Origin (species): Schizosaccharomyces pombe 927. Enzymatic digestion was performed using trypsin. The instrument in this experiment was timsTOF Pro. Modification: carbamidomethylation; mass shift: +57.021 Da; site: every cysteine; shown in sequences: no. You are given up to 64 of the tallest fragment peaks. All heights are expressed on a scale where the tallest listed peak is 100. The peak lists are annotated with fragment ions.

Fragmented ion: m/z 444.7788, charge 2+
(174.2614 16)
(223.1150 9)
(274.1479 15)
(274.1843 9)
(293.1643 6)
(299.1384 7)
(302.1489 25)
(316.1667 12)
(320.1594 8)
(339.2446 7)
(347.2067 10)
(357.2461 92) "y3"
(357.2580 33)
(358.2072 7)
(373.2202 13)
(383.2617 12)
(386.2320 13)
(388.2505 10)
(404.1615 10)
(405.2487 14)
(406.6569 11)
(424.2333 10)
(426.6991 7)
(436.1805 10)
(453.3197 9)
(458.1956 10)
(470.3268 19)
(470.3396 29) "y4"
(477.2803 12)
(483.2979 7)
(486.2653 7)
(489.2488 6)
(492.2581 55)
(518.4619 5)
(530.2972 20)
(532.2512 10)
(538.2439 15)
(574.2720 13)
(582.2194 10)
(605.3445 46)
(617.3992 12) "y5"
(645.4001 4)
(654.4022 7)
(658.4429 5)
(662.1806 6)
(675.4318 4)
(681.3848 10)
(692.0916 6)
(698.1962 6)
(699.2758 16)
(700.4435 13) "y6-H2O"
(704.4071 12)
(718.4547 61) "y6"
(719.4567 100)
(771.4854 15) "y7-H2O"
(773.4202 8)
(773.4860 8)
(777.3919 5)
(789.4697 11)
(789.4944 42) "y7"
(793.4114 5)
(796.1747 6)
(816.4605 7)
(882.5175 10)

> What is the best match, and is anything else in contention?
VATFLPIK
How sure: very high

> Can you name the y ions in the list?
y3, y4, y5, y6 and y7.

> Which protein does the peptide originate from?
Post-transcriptional regulator mkt1 (mkt1, Q9UTN2), residues 636 to 643.

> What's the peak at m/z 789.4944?
At m/z 789.4944: y7, corresponding to the last 7 residues (ATFLPIK), charge 1+.